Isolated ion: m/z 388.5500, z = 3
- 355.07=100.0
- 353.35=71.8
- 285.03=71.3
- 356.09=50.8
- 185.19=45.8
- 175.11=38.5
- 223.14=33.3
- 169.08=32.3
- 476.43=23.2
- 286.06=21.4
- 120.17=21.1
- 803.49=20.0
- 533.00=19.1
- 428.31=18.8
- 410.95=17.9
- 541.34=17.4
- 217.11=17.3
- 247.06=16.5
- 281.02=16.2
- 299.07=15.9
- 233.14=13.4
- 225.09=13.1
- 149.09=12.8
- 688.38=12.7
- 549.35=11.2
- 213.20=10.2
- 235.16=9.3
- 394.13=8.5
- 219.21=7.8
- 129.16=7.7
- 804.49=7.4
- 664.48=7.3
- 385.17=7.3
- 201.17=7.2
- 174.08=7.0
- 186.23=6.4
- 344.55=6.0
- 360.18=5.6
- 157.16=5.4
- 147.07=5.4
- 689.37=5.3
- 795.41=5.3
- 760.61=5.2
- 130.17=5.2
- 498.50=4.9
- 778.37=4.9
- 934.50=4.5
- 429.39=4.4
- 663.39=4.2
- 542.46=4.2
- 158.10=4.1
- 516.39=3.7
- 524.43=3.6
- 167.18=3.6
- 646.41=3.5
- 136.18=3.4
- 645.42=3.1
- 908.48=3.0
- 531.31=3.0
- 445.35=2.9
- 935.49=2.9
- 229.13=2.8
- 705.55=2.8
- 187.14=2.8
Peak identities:
* 175.11 = y1
* 445.35 = y3
* 223.14 = y3 2+
* 705.55 = y5
* 353.35 = y5 2+
* 410.95 = y6 2+
* 476.43 = y7 2+
* 533.00 = y8 2+
* 213.20 = b2
* 360.18 = b6 2+
* 428.31 = y3-NH3
* 541.34 = y4-NH3
* 688.38 = y5-NH3
* 803.49 = y6-NH3
* 185.19 = a2
* 120.17 = imm(F)
* 429.39 = y3-NH3 13C
* 542.46 = y4-NH3 13C
* 689.37 = y5-NH3 13C
* 804.49 = y6-NH3 13C
Rank 1: VLMDFLNRR
Match confidence: 0.99
Mods: none
Molecular formula: C51H86N16O13S
Calculated monoisotopic mass: 1162.6281 Da
Precursor error: +0.1 ppm
Intensity explained: 41%
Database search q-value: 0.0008

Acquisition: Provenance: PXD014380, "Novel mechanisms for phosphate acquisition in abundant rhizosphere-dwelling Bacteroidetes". The sample is from Flavobacterium sp. 316. Experimental condition: strain: DSM2064 (UW101); treatment: phosphate replete; dose: 1.4 mM KH2PO4; medium: Minimal A medium with glucose. Proteolysis was carried out with trypsin. Analysis was carried out on Orbitrap Fusion ETD. Fragment masses are of low resolution, good to about 0.5 m/z.